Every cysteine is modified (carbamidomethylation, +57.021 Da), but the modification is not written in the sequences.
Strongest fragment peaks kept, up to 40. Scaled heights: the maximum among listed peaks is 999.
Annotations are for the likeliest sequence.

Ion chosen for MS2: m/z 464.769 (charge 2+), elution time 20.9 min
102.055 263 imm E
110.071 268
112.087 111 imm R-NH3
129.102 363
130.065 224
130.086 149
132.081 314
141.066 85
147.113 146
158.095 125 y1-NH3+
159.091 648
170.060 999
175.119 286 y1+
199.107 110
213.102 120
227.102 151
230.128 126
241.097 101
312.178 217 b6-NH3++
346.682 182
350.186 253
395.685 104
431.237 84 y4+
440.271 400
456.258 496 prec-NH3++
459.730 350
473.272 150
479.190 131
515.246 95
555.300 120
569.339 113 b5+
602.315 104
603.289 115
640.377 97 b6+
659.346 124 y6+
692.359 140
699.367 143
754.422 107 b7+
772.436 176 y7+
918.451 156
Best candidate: RIVEAANR (prob. 99%)
Mods: none; Formula: C38H69N15O12; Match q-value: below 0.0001; Residues the ladder does not order: V3-E4

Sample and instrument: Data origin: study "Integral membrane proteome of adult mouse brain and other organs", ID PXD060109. Sampled organism(s): Mus musculus. Recorded for this sample: genotype: wild type; material: spleen; extract: integral membrane fraction (carbonate-extracted); time: adult. The proteins underwent trypsin digestion.